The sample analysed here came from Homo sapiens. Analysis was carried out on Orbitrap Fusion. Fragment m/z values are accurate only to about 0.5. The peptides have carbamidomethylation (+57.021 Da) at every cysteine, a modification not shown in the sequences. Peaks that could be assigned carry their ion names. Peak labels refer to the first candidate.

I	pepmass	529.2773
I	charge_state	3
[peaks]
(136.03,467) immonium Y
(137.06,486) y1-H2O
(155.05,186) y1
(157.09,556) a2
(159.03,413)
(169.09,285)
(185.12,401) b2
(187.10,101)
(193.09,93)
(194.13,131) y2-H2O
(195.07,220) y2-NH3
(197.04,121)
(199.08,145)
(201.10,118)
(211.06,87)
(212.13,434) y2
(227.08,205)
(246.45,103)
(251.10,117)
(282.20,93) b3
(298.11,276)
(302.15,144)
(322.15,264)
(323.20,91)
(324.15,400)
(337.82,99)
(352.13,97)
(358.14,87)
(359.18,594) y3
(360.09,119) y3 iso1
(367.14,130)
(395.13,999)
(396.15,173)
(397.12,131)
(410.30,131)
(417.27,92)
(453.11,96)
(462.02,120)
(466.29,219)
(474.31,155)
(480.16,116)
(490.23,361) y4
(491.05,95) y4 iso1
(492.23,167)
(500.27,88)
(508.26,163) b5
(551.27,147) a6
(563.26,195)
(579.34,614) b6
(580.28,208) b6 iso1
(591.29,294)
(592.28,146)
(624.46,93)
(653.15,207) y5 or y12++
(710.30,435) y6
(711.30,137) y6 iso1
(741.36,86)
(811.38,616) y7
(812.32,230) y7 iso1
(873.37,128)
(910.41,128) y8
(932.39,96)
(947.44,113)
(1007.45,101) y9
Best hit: IAPPEAPVTGYMFGK[Label:13C(6)15N(2)]
Probability: 0.99
Modifications: a heavy SILAC label on K15; Formula: C68[13C]6H112N14[15N]2O20S; Precursor mass error: -0.1 ppm; Explained intensity: 50%; Bonds covered: 11 of 14; Observed mass: 1584.810 Da; Order not fixed by the main ion series: I1-A2, P4-E5, G10-Y11